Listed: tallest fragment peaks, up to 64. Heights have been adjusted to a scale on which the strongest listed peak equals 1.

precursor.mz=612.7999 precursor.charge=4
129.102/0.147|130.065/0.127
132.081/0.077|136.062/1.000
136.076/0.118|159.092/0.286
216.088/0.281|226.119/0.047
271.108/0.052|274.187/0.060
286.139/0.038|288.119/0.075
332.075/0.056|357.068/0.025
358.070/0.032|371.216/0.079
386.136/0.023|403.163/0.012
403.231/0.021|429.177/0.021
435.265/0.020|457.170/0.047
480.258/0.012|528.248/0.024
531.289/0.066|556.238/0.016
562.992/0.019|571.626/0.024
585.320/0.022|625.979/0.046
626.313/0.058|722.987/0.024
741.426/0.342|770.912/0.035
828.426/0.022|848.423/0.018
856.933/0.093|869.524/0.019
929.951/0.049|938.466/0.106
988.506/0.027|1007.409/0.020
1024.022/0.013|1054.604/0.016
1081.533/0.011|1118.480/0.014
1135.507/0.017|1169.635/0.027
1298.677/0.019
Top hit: WTDAVYGDNKEDANKPIQEVR [very high]
Molecular formula: C106H162N30O37
Theoretical neutral mass: 2447.1717 Da
Precursor mass error: -0.5 ppm
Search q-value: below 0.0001
Measured neutral mass: 2447.170 Da
Residues whose order the peaks leave open: W1-D3, A4-V5, N9-K10, A13-N14, P16-I17, V20-R21
Fragment annotation:
* 274.187 = y2
* 403.231 = y3
* 531.289 = y4
* 741.426 = y6
* 371.216 = y6^2+
* 869.524 = y7
* 435.265 = y7^2+
* 1054.604 = y9
* 1169.635 = y10
* 585.320 = y10^2+
* 1298.677 = y11
* 770.912 = y13^2+
* 828.426 = y14^2+
* 856.933 = y15^2+
* 571.626 = y15^3+
* 938.466 = y16^2+
* 625.979 = y16^3+
* 403.163 = b3
* 848.423 = y15-17^2+
* 929.951 = y16-17^2+
* 286.139 = internal-DAV
* 288.119 = internal-TDA
* 136.076 = immonium Y
* 159.092 = immonium W
* 626.313 = y16^3+ isotope

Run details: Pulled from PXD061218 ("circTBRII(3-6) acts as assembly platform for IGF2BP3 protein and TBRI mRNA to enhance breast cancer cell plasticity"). Sample organism: Homo sapiens. The sample: strain: MDA-MB-231; material: cell lysate; extract: RNA pull-down with biotinylated antisense probe, on-bead tryptic digest. Cleavage enzyme: trypsin. The peptide ions were fragmented by HCD; the mass spectrometer was Orbitrap Exploris 480.